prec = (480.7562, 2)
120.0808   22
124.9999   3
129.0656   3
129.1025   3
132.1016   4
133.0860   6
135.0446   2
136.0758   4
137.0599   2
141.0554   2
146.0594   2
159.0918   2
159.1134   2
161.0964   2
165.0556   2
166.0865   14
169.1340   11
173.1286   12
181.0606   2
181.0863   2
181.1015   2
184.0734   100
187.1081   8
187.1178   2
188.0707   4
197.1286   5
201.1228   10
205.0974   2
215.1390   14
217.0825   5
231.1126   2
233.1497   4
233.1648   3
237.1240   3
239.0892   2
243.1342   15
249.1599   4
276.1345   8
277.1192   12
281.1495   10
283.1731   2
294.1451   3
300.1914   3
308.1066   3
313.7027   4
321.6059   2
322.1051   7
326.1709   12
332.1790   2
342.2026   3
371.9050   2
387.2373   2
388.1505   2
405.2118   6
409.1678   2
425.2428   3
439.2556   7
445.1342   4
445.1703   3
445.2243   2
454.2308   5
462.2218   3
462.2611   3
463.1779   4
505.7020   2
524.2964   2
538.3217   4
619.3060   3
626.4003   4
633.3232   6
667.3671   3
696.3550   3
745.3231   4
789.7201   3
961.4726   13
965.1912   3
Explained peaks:
* 120.0808 = imm F
* 243.1342 = b2
* 166.0865 = y1
* 215.1390 = a2
* 277.1192 = y2-NH3
* 326.1709 = int(EVP)
* 276.1345 = y2-H2O
* 439.2556 = b4
* 454.2308 = int(PVEQ)
* 538.3217 = b5
* 619.3060 = y5
* 342.2026 = b3
* 294.1451 = y2
* 425.2428 = int(EVPV)
* 667.3671 = b6
Putative IDs:
1) LEVPVEQF (secure)
PTMs: none | Formula: C45H69N9O14 | Calculated monoisotopic mass: 959.4964 Da | Intensity explained: 28% | Bonds covered: 6 of 7 | From protein: Phosphatidylinositol-3,5-bisphosphate 3-phosphatase MTMR3 (MTMR3, Q13615) | Location: 789-796 | Protein's organism: Homo sapiens | Precursor neutral mass: 959.498 Da | Order not shown by the fragments: L1-E2

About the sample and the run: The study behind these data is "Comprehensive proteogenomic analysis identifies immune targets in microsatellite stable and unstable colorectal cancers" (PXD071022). The analysed material came from Homo sapiens. Digestion enzyme: none used. MS used: Orbitrap Ascend.